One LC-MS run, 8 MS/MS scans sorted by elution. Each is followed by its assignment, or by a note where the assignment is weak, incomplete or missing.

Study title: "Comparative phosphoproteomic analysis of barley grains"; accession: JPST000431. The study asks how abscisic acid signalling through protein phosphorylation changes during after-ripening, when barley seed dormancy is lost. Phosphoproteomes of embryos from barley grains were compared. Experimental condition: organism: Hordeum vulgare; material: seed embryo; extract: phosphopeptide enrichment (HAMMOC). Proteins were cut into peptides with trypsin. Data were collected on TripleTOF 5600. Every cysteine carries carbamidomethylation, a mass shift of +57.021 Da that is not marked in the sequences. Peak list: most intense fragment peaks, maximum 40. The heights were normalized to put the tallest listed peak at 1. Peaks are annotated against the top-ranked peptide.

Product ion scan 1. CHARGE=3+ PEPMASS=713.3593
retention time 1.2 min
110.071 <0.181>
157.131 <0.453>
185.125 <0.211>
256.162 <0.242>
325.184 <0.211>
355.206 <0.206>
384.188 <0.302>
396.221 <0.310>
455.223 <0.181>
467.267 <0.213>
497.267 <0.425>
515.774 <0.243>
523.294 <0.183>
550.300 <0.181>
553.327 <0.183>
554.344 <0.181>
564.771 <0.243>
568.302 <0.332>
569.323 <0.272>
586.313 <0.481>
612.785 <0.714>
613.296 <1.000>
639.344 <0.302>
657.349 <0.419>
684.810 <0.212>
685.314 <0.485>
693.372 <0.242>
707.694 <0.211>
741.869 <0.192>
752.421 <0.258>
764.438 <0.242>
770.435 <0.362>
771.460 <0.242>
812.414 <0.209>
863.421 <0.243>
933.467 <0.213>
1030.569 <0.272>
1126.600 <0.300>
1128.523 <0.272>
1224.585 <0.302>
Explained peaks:
- imm(H), 110.071
- a2, 157.131
- b2, 185.125
- b3, 256.162
- b4-18, 325.184
- y3, 355.206
- b5-18, 396.221
- b6-18, 497.267
- b7-18, 568.302
- b7, 586.313
- y12^2, 612.785
- b8-18, 639.344
- b8, 657.349
- y14^2, 684.810
- y7-98, 693.372
- b9-18, 752.421
- b9, 770.435
- y12-98, 1126.600
- y12, 1224.585
Suggested sequence: LAASATAALGSPPPAAAS[Phospho]PTAHK
Confidence: 80%
Lower-ranked matches: LAASATAALGSPPPAAASPT[Phospho]AHK (10%)
The site of the modification is ambiguous.

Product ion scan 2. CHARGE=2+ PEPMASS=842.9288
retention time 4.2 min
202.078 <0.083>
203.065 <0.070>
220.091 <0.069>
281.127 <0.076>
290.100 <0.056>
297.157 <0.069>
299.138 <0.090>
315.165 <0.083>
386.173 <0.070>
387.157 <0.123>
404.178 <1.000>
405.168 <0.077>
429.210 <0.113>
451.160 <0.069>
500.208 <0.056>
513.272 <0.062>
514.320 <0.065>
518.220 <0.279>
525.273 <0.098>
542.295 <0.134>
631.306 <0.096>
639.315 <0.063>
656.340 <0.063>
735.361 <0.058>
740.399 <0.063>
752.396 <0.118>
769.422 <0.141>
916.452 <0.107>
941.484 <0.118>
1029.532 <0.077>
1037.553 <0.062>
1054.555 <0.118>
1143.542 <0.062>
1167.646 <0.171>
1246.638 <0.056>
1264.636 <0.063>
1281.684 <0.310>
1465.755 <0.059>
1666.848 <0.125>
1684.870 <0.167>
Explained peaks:
- b2, 202.078
- y2-17, 203.065
- y2, 220.091
- internal NPS-18, 281.127
- y3-17, 290.100
- b3-18, 297.157
- internal NPS, 299.138
- b3, 315.165
- y4-18, 386.173
- y4-17, 387.157
- y4, 404.178
- b4, 429.210
- y5-18, 500.208
- y5, 518.220
- b5-17, 525.273
- b5, 542.295
- y6, 631.306
- b6-17, 639.315
- b6, 656.340
- b7-17, 752.396
- b7, 769.422
- y9, 916.452
- b9, 941.484
- y10, 1029.532
- b10, 1054.555
- y11, 1143.542
- b11, 1167.646
- b12-17, 1264.636
- b12, 1281.684
- b14, 1465.755
Suggested sequence: NSLNLNLGDILNPSNS
Confidence: 99%
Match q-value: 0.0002

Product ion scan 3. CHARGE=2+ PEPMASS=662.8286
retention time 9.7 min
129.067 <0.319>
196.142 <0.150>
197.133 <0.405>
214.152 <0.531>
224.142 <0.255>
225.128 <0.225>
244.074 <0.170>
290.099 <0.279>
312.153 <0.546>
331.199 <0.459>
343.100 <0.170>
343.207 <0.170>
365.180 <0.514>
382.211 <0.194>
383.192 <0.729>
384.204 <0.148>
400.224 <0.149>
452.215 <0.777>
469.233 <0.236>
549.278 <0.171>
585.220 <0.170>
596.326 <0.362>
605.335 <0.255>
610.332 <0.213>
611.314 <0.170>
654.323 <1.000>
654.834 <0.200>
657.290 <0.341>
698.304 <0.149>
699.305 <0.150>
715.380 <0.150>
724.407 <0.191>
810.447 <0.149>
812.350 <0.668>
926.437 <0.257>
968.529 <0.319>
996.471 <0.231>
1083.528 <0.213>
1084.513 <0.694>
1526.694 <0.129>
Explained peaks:
- a2, 214.152
- b2-18, 224.142
- b3-17, 312.153
- y3, 331.199
- b4-18, 382.211
- b4-17, 383.192
- b4, 400.224
- y5, 585.220
- parent-17^2, 654.323
- y6, 698.304
- b8-17, 810.447
- y7, 812.350
- y9, 996.471
- y10, 1083.528
Suggested sequence: QISALNISS[Phospho]PSK
Confidence: 85%
Lower-ranked matches: QISALNIS[Phospho]SPSK (15%)
The site of the modification is ambiguous.

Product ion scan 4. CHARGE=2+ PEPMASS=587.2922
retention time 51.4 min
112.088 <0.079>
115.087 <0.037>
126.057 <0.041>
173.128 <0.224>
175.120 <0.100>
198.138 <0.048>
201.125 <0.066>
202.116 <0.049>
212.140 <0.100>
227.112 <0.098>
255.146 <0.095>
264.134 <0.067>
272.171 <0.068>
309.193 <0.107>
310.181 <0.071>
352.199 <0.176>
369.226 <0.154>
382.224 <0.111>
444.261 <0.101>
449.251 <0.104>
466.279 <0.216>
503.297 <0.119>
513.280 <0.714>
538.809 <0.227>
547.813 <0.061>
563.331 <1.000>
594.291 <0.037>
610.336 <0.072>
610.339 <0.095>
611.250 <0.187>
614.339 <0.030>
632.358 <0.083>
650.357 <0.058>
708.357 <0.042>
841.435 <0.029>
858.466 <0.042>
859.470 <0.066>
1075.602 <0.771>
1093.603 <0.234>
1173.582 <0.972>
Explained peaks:
- imm(R-17), 112.088
- a2, 173.128
- y1, 175.120
- b2, 201.125
- y2-17, 255.146
- y2, 272.171
- y3-17, 352.199
- y3, 369.226
- b4, 444.261
- y4-17, 449.251
- y4, 466.279
- b5-98, 513.280
- y5, 563.331
- b6-98, 610.336
- b5, 611.250
- y6-98, 632.358
- parent, 1173.582
Suggested sequence: SISRS[Phospho]PPPPR
Confidence: 98%

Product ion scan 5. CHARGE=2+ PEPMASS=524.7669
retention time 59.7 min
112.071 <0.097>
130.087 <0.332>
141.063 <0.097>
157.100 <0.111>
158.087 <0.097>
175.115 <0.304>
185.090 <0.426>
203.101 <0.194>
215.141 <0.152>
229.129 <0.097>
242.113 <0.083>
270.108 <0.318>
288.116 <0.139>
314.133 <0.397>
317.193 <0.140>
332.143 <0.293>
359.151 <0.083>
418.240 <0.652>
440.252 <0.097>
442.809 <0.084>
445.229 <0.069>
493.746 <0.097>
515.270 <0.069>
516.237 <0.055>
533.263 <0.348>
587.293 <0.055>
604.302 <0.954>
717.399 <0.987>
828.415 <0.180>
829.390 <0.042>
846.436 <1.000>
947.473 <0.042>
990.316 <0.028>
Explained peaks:
- b2-18, 185.090
- b2, 203.101
- y2-17, 229.129
- internal ADT-18, 270.108
- internal ADT, 288.116
- b3-18, 314.133
- y3, 317.193
- b3, 332.143
- y4, 418.240
- b4, 445.229
- y5-17, 516.237
- y5, 533.263
- y6, 604.302
- y7, 717.399
- y8-18, 828.415
- y8-17, 829.390
- y8, 846.436
- y9, 947.473
Suggested sequence: TTEIADTAAR
Confidence: 99%
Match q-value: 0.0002

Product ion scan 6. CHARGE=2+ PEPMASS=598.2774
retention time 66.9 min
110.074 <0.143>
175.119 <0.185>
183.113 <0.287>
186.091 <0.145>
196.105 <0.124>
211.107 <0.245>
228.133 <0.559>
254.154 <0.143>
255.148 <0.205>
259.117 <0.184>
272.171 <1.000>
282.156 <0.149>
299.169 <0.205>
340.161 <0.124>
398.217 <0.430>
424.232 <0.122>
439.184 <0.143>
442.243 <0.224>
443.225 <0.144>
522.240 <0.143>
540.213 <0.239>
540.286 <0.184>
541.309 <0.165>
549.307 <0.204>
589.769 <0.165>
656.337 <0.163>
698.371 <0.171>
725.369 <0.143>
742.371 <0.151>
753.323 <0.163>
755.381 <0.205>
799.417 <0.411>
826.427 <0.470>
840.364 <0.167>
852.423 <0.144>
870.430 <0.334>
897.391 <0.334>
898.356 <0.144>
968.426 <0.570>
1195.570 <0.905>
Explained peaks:
- y1, 175.119
- b2-17, 211.107
- b2, 228.133
- y2-17, 255.148
- y2, 272.171
- b3, 299.169
- y4-98, 442.243
- b5, 443.225
- y4, 540.213
- y5-98, 541.309
- parent-17^2, 589.769
- b7, 656.337
- y7-98, 742.371
- y6, 753.323
- y8-98, 799.417
- y7, 840.364
- y9-98, 870.430
- y8, 897.391
- y9, 968.426
Suggested sequence: LNAGSNVTS[Phospho]PR
Confidence: 95%

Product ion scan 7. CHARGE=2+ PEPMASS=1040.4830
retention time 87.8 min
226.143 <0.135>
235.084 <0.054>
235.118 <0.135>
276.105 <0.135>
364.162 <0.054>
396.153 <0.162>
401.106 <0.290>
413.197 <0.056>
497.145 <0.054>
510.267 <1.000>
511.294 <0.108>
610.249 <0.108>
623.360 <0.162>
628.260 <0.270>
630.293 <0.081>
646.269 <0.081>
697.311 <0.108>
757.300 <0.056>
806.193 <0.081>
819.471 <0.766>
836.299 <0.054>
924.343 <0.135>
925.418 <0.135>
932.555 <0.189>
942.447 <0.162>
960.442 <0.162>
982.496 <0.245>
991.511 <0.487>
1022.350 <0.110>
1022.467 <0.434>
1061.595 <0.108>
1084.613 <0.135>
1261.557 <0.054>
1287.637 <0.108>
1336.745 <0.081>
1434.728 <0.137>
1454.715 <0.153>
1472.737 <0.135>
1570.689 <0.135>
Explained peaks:
- internal PH, 235.118
- internal PHE, 364.162
- y4, 510.267
- y5, 623.360
- b7-18, 628.260
- b7, 646.269
- y7, 819.471
- y8, 932.555
- parent-98^2, 991.511
- y11, 1287.637
- y12-98, 1336.745
- y12, 1434.728
- b15-98, 1472.737
- b15, 1570.689
Suggested sequence: GGDDTSIFSTS[Phospho]LPVLPHEK
Confidence: 45%
Lower-ranked matches: GGDDTSIFS[Phospho]TSLPVLPHEK (30%); GGDDTSIFST[Phospho]SLPVLPHEK (15%)
The site of the modification is ambiguous.

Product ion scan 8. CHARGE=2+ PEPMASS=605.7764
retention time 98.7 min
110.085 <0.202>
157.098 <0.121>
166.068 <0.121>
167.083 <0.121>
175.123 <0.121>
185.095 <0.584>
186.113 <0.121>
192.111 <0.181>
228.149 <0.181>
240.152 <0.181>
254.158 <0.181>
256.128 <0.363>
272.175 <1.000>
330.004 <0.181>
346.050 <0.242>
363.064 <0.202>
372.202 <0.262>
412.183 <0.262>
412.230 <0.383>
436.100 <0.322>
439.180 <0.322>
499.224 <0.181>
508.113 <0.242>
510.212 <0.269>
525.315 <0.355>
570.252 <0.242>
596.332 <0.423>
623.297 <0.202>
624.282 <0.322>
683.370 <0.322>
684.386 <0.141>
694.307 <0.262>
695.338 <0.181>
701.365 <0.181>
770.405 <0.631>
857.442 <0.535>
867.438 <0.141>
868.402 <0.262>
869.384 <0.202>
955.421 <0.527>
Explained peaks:
- a2, 157.098
- b2-18, 167.083
- y1, 175.123
- b2, 185.095
- b3, 256.128
- y2, 272.175
- b5-18, 412.183
- y4-98, 412.230
- y3, 439.180
- b6-18, 499.224
- y4, 510.212
- y5-98, 525.315
- b7-18, 570.252
- y5, 623.297
- y8, 868.402
Suggested sequence: [Acetyl]-AAASSSALAS[Phospho]PR
Confidence: 99%
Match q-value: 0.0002